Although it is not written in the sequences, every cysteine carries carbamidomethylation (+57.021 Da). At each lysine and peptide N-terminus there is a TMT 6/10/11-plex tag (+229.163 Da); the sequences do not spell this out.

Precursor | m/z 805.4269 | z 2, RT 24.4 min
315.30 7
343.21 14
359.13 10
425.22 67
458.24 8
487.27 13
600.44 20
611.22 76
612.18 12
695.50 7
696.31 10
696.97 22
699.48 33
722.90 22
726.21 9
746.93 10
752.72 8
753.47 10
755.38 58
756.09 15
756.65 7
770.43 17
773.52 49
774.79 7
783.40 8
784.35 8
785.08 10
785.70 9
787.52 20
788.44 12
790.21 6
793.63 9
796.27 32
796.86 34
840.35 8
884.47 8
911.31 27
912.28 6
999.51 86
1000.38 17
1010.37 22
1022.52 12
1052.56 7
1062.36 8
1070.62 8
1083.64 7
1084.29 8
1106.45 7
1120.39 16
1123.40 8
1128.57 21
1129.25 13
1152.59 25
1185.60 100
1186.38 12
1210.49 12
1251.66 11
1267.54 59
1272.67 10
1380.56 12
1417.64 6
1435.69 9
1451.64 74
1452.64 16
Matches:
1. IGSLVANDADSYR [99%]
Elemental formula: C66[13C]4H113N18[15N]O24 | Calculated monoisotopic mass: 1608.8310 Da | Error: +5.1 ppm | Share of listed intensity explained: 54% | Backbone bonds with an ion: 12 of 12 | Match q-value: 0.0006 | Protein: Ubiquinone/menaquinone biosynthesis C-methyltransferase UbiE (ubiE, P0A888) | Residues: 194-206 | Protein's organism: Escherichia coli
Matched peaks:
mz,ion
425.22,y3
611.22,y5
726.21,y6
840.35,y7
911.31,y8
1010.37,y9
1123.40,y10
1210.49,y11
1267.54,y12
343.21,b1
487.27,b3
600.44,b4
699.48,b5
770.43,b6
884.47,b7
999.51,b8
1070.62,b9
1185.60,b10
1272.67,b11
1435.69,b12
1106.45,y10-NH3
1052.56,b9-H2O
1417.64,b12-H2O
315.30,a1
796.86,p-H2O++
612.18,y5 iso1
912.28,y8 iso1
1000.38,b8 iso1

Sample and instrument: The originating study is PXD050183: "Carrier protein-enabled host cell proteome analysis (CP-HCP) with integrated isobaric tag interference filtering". Origin (species): Escherichia coli. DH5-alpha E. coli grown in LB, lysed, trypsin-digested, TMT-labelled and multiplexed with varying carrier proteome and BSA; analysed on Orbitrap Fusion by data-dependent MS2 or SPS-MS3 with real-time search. Conditions of this sample: strain: DH5-alpha; material: cell lysate digest; medium: LB broth. Digest: trypsin. Acquired on Orbitrap Fusion with CID. Fragments were measured at unit resolution, so match them within 0.5 m/z.